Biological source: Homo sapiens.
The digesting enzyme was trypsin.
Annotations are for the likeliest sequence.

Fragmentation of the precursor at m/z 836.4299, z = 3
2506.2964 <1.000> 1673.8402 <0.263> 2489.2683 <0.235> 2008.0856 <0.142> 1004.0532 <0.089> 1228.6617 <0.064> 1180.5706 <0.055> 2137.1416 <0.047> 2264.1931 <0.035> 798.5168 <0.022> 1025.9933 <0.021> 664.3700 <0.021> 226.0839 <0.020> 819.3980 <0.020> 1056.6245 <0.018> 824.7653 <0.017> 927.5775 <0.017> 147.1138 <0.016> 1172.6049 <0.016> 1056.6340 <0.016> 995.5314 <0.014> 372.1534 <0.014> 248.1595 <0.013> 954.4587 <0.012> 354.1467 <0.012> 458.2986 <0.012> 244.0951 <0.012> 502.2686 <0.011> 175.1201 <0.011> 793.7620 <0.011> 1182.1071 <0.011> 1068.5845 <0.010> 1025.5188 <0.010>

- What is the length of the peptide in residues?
  Length: 22 residues.

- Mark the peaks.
  147.1138 (y1 +K), 248.1595 (y2 +T), 458.2986 (y4 +PL), 798.5168 (y7 +ALR), 927.5775 (y8 +E), 1056.6245 (y9 +E), 1228.6617 (y11 +GD), 664.3700 (y12^2 +V), 1004.0532 (y18^2), 1068.5845 (y19^2 +E), 2264.1931 (y20 +Q), 244.0951 (b2 +EN), 372.1534 (b3 +Q), 954.4587 (b8), 1180.5706 (b10 +PE), 1025.5188 (b18^2), 995.5314 (y18-NH3^2), 226.0839 (b2-H2O), 354.1467 (b3-H2O), 1172.6049 (b21-NH3^2)

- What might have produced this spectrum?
  - ENQEPLRSPEVGDEEALRPLTK (0.99)

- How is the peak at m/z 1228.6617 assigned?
  Identity of m/z 1228.6617: y11 - the last 11 residues (GDEEALRPLTK), charge 1+.